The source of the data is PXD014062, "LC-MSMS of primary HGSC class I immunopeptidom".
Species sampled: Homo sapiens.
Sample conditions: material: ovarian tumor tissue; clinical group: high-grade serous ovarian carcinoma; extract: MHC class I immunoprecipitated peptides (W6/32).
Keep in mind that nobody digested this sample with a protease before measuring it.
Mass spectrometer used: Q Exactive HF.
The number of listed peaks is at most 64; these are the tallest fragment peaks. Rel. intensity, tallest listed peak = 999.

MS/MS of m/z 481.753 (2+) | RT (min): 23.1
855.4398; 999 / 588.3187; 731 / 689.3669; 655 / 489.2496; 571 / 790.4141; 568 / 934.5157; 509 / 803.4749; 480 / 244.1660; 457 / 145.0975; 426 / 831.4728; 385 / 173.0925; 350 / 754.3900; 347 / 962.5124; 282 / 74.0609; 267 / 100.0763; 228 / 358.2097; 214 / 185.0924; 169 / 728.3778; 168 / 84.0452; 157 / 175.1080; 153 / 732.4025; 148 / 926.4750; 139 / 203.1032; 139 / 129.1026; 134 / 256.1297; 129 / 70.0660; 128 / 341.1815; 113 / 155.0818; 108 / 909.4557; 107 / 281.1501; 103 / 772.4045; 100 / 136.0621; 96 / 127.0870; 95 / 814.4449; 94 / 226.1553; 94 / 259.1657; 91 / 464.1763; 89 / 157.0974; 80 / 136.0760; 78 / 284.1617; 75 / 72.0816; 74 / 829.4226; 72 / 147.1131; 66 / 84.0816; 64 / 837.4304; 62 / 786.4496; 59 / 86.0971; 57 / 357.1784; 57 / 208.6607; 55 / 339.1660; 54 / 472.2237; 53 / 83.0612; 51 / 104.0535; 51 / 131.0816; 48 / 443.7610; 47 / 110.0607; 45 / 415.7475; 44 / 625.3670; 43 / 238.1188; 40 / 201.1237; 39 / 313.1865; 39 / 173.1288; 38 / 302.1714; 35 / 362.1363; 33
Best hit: ATTTVMNPK
Reliability: very high
Intensity explained: 53% | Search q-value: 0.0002 | Measured neutral mass: 961.491 Da
Ion assignments: y1 = 147.1131, y2 = 244.1660, y3 = 358.2097, y4 = 489.2496, y5 = 588.3187, y6 = 689.3669, y7 = 790.4141, b2 = 173.0925, y1-H2O = 129.1026, y2-H2O = 226.1553, y3-NH3 = 341.1815, y4-NH3 = 472.2237, y7-H2O = 772.4045, b2-H2O = 155.0818, b3-H2O = 256.1297, b4-H2O = 357.1784, a2 = 145.0975, TV-CO internal = 173.1288, TT-CO internal = 175.1080, TT-H2O internal = 185.0924, TV internal = 201.1237, TT internal = 203.1032, TTV-H2O internal = 284.1617, TTV internal = 302.1714, Imm-P = 70.0660, Imm-V = 72.0816, Imm-T = 74.0609, Imm-K-NH3 = 84.0816, Imm-M = 104.0535